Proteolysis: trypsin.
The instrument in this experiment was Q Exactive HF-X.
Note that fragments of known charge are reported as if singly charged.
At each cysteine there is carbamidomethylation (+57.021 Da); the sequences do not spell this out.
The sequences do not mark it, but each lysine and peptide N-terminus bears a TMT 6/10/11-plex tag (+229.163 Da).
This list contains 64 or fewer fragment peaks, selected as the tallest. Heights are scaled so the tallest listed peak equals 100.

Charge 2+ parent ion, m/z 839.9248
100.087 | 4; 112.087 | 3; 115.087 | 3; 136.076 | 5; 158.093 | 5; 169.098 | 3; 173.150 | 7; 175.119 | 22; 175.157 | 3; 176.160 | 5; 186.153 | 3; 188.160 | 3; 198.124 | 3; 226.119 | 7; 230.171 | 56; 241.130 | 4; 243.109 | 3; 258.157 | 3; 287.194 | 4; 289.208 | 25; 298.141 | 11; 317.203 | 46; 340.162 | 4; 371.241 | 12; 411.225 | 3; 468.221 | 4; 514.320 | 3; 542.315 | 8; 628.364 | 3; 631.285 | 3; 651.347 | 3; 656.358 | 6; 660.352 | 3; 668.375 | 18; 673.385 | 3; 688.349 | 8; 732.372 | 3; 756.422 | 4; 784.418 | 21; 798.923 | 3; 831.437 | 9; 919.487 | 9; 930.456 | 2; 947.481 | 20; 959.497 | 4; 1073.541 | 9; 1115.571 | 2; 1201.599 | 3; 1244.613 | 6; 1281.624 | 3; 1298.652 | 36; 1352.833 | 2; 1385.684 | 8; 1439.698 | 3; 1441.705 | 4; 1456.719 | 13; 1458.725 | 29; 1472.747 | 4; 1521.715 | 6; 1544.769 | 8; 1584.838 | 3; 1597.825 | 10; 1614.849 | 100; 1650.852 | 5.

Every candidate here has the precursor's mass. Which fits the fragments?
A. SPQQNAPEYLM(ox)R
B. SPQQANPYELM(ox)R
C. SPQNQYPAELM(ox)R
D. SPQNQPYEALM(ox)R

Selected: C, SPQNQYPAELM(ox)R. Totals of matched b and y ions: 5 for A, 5 for B, 9 for C and 6 for D.

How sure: 99%
Peak annotations: 112.087 [Imm-R-17]; 136.076 [Imm-Y]; 158.093 [y1-17]; 175.119 [y1]; 230.171 [whole tag]; 258.157 [y2-64]; 289.208 [a1]; 298.141 [int. PAE]; 317.203 [b1]; 340.162 [int. PQN]; 371.241 [y3-64]; 411.225 [int. PAEL]; 468.221 [int. PQNQ]; 514.320 [a3]; 542.315 [b3]; 628.364 [a4]; 631.285 [int. PQNQY]; 656.358 [b4]; 668.375 [y6-64]; 732.372 [y6]; 756.422 [a5]; 784.418 [b5]; 831.437 [y7-64]; 919.487 [a6]; 930.456 [b6-17]; 947.481 [b6]; 959.497 [y8-64]; 1073.541 [y9-64]; 1115.571 [b8]; 1201.599 [y10-64]; 1244.613 [b9]; 1298.652 [y11-64]